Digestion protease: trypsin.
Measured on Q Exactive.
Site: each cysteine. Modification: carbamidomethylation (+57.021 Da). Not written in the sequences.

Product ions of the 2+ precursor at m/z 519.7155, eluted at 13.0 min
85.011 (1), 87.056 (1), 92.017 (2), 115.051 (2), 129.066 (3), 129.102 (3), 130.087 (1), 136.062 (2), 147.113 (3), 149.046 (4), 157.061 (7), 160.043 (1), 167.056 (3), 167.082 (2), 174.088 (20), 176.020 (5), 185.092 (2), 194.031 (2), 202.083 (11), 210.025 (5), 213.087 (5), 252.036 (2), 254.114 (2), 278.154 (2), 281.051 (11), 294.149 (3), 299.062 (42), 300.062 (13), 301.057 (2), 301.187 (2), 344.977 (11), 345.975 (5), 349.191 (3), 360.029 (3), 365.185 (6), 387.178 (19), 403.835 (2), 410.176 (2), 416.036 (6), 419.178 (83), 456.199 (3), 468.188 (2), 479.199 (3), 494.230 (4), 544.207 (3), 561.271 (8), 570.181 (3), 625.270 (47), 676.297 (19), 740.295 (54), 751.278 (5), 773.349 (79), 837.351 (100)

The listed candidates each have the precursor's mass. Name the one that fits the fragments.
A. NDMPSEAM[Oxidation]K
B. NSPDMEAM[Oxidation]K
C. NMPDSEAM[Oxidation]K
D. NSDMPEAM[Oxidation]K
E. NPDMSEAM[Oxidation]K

Answer: B

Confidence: 0.98
Interpreted peaks: 87.056 a1, 129.102 y1-H2O, 130.087 y1-NH3, 147.113 y1, 167.082 internal SP-H2O, 174.088 a2, 185.092 internal SP, 202.083 b2, 213.087 internal PD, 294.149 y2, 301.187 y3-CH4SO, 365.185 y3, 387.178 y7-CH4SO 2+, 410.176 y7-H2O 2+, 419.178 y7 2+, 494.230 y4, 544.207 internal PDMEA, 561.271 y5-CH4SO, 625.270 y5, 676.297 y6-CH4SO, 740.295 y6, 773.349 y7-CH4SO, 837.351 y7